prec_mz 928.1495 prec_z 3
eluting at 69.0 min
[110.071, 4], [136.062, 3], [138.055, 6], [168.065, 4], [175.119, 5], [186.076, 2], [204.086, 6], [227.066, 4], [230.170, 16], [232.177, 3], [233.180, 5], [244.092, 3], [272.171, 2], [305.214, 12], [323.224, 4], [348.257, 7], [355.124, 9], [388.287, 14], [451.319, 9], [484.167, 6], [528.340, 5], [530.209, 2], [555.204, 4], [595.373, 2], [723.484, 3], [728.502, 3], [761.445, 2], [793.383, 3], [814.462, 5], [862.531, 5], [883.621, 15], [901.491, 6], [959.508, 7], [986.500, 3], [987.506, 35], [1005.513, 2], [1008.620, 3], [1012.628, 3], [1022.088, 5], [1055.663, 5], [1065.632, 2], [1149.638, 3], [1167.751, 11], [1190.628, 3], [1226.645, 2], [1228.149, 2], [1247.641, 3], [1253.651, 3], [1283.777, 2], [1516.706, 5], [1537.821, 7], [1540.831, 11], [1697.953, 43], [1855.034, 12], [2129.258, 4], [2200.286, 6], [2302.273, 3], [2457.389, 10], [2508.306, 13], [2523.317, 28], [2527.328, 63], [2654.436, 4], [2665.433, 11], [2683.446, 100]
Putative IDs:
#1 (ac)-S(ph)DQEAK(tmtpro)PSTEDLGDK(tmtpro)K(tmtpro), 0.99
Modified residues: acetylation on the N-terminus, phosphorylation on S1, a TMTpro tag on K6, a TMTpro tag on K15 and a TMTpro tag on K16; Elemental formula: C97[13C]21H196N23[15N]6O44P; Matched intensity: 27%; Bond coverage: 6 of 15; Precursor neutral mass: 2781.427 Da; Residues the ladder does not order: S1-A5, P7-E10, D11-L12, G13-D14
Peak assignments: 227.066 b2-H3PO4; 305.214 cleaved tag; 355.124 b3-H3PO4; 451.319 y1; 484.167 b4-H3PO4; 528.340 y4²⁺; 530.209 internal PSTED; 555.204 b5-H3PO4; 761.445 internal QEAK(tmtpro); 883.621 y2; 987.506 b6-H3PO4; 1055.663 y4; 1065.632 y11²⁺; 1283.777 y6; 1516.706 b11-H3PO4; 1697.953 y10

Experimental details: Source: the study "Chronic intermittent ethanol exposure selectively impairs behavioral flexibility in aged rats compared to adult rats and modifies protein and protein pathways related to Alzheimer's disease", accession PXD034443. Source species: Rattus norvegicus. The sample: material: hippocampus; time: aged (70 weeks old at start); extract: phosphopeptide enrichment; tmt mix: ethanol gavage and water gavage rats; fraction: 4. Digestion was done with trypsin. Recorded on Q Exactive HF.